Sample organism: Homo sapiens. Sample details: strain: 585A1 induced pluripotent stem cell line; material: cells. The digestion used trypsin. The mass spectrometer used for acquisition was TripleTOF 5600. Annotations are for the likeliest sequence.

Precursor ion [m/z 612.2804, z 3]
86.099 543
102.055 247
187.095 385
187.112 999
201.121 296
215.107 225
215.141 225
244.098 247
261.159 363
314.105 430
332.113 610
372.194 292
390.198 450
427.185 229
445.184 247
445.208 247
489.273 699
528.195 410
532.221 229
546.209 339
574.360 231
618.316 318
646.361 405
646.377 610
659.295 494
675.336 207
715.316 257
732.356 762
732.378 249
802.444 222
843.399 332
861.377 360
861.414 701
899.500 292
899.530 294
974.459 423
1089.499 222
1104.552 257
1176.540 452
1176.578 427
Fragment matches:
mz,ion
86.099,immonium L/I
102.055,immonium E
187.112,a2
215.107,b2
261.159,y2
332.113,int DSE
372.194,y3-H2O
390.198,y3
489.273,y4
528.195,b5-H2O
546.209,b5
618.316,y5
659.295,b6
715.316,y6-NH3
732.356,y6
843.399,y7-H2O
861.414,y7
974.459,b9
1089.499,y9
1176.540,y10
Leading candidate: DVDSEISDLENEVENK
ID confidence: firm
Other possibilities: n/a
Mods: none
Molecular formula: C74H119N19O35
Calculated monoisotopic mass: 1833.8116 Da
Mass error: +4.2 ppm
Matched intensity: 60%
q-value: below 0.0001
Source protein: Structural maintenance of chromosomes protein 6 (SMC6, Q96SB8)
Residues: 663-678
Observed mass: 1833.819 Da